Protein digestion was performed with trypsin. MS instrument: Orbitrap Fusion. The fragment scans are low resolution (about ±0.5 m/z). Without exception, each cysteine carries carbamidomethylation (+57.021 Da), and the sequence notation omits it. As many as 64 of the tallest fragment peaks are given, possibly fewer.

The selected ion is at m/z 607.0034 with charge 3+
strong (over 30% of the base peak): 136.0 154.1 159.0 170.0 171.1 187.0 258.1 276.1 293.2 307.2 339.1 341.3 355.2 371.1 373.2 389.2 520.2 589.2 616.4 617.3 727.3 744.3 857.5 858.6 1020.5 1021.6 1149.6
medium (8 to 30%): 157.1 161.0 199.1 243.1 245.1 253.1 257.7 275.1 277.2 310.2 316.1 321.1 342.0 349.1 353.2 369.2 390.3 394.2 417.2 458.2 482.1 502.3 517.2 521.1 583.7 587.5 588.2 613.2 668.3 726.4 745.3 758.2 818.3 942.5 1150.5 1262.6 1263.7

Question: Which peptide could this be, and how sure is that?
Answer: DAALSVLEYLQNLITR
P(correct): 0.99

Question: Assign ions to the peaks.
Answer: 136.0 imm. Y, 157.1 y1-H2O, 159.0 a2, 187.0 b2, 258.1 b3, 276.1 y2, 353.2 b4-H2O, 371.1 b4, 389.2 y3, 458.2 b5, 482.1 b9++, 502.3 y4, 616.4 y5, 617.3 y5 13C, 726.4 y6-H2O, 744.3 y6, 745.3 y6 13C, 857.5 y7, 858.6 y7 13C, 1020.5 y8, 1021.6 y8 13C, 1149.6 y9, 1150.5 y9 13C, 1262.6 y10